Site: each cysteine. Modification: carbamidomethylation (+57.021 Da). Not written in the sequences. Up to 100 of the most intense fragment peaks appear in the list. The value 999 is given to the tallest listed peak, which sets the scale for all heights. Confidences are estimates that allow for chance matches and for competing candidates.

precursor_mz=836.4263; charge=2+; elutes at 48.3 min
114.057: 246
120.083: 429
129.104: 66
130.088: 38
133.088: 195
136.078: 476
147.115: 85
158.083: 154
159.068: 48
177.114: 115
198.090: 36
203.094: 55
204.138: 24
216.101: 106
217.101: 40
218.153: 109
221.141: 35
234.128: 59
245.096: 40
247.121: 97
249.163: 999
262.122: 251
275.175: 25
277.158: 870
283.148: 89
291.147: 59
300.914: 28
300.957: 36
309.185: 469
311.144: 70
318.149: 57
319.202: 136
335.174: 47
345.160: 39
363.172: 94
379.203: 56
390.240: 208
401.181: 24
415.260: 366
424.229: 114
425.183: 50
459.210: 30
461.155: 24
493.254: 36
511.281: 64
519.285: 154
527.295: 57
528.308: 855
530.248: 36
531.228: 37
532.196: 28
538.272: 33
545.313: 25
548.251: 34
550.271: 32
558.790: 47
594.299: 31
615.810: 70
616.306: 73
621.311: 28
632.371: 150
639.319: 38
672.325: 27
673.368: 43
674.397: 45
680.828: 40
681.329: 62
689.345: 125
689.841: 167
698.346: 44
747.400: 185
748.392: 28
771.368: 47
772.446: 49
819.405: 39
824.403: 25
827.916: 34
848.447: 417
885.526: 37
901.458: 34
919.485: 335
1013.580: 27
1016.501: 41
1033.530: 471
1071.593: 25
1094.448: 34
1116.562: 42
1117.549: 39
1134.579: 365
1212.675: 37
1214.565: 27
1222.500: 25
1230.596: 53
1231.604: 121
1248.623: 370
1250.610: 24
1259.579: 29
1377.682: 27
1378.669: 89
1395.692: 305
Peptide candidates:
* LYFNTNATDLEATAK - very high, 99%
Elemental formula: C74H114N18O26 | Precursor error: +13.7 ppm | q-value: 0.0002 | Observed mass: 1670.838 Da
Ions assigned: 120.08 Imm-F, 129.10 y1-H2O, 130.09 y1-NH3, 136.08 Imm-Y, 147.12 y1, 198.09 int NT-H2O, 216.10 int NT, 218.15 y2, 234.13 int FN-CO, 249.16 a2, 262.12 int FN, 277.16 b2, 283.15 int YF-CO, 311.14 int YF, 319.20 y3, 345.16 int FNT-H2O, 363.17 int FNT, 390.24 y4, 401.18 int NTNA, 424.23 b3, 519.29 y5, 538.27 b4, 558.79 y11-H2O(2+), 615.81 y12-H2O(2+), 616.31 y12-NH3(2+), 621.31 b5-H2O, 632.37 y6, 639.32 b5, 689.35 y13-H2O(2+), 689.84 y13-NH3(2+), 698.35 y13(2+), 747.40 y7, 771.37 y14-NH3(2+), 824.40 b7, 827.92 precursor-NH3(2+), 848.45 y8, 919.49 y9, 1016.50 y10-NH3, 1033.53 y10, 1116.56 y11-H2O, 1117.55 y11-NH3, 1134.58 y11, 1231.60 y12-NH3, 1248.62 y12, 1377.68 y13-H2O, 1378.67 y13-NH3, 1395.69 y13

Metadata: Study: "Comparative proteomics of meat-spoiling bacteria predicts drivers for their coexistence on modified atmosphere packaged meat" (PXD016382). Proteins were proteolysed with trypsin. MS instrument: Q Exactive HF-X | fragmentation: HCD.